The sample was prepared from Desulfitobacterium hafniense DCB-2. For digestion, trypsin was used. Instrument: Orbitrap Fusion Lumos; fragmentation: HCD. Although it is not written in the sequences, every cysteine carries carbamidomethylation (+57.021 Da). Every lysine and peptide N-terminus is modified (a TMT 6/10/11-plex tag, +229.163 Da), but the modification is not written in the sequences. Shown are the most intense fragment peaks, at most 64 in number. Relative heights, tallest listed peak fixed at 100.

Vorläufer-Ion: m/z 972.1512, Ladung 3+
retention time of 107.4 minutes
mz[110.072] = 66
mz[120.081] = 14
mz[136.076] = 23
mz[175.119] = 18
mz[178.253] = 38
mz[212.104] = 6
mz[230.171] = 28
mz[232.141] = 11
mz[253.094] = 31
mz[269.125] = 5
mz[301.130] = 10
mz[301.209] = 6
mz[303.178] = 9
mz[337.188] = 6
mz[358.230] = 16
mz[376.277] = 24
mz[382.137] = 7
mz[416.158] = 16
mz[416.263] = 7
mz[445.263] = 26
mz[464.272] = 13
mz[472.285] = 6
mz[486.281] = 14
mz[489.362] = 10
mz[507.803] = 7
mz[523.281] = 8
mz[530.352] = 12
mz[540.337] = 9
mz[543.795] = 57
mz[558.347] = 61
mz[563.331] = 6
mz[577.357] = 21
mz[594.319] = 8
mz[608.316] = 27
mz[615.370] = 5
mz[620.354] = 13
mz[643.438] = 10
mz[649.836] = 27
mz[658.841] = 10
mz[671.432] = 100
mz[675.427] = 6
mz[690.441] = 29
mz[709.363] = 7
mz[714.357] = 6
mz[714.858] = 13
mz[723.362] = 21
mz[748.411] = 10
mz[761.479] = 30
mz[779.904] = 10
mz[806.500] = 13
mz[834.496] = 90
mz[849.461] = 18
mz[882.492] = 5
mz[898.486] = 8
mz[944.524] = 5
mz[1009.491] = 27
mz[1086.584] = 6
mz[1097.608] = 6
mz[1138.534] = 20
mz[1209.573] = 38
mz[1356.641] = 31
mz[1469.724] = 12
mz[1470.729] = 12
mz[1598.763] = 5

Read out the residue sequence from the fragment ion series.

For precursor m/z 972.1512 and charge 3+: neutral mass 2913.432 Da.

y series, C-terminal residue first, counted from water plus a proton (19.018):
y1 175.119: +156.101 = R
y2 232.141: +57.022 = G
y3 303.178: +71.037 = A
y4 416.263: +113.085 = L/I
y5 563.331: +147.068 = F
y6 620.354: +57.023 = G
y7 748.411: +128.057 = Q
y8 849.461: +101.050 = T
y9 1009.491: +160.030 = C(+57.02)
y10 1138.534: +129.043 = E
y11 1209.573: +71.039 = A
y12 1356.641: +147.068 = F
y13 1469.724: +113.083 = L/I
y14 1598.763: +129.039 = E
Intact peptide (MH+) less the final y ion: 1315.68 = an unresolved gap

b series | from N-terminus | start H+ (1.007):
b1 358.230: +357.223 = Q with the terminal +229.16
b2 445.263: +87.033 = S
b3 558.347: +113.084 = L/I
b4 671.432: +113.085 = L/I
b5 834.496: +163.064 = Y
b7 1086.584: +252.088 = tentatively D + H, order unknown

Between the cleavages of b 1086.584 and y 1598.763, by the precursor mass: 230.10 = tentatively E + T, or M + V, order unknown

Reading, N- to C-terminus: QSLLY[gap 252.088][gap 230.10]ELFAECTQGFLAGR (unresolved stretches are given as masses). L = Leu or Ile.

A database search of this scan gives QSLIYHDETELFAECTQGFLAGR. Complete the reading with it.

252.088: HD, 252.086 by calculation
230.10: ET, 230.090 by calculation
Whole peptide: calculated 2913.417 Da, measured 2913.432.

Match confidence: secure
Fragment annotation: 671.432 b4 | 834.496 b5 | 110.072 Imm-H | 558.347 b3 | 543.795 b7^2+ | 1209.573 y11 | 253.094 int HD | 1356.641 y12 | 230.171 tag ion | 649.836 b9-18^2+ | 608.316 b8^2+ | 1009.491 y9 | 445.263 b2 | 136.076 Imm-Y | 723.362 b10^2+ | 1138.534 y10 | 849.461 y8 | 175.119 y1 | 358.230 b1 | 416.158 int YHD | 120.081 Imm-F | 486.281 b6^2+ | 620.354 y6 | 806.500 a5 | 530.352 a3 | 1470.729 y13 iso1 | 1469.724 y13 | 232.141 y2 | 748.411 y7 | 658.841 b9^2+ | 301.130 int YH | 779.904 b11^2+ | 643.438 a4 | 540.337 b3-18 | 303.178 y3 | 416.263 y4 | 382.137 int HDE | 714.357 b10-18^2+ | 1086.584 b7 | 563.331 y5 | 1598.763 y14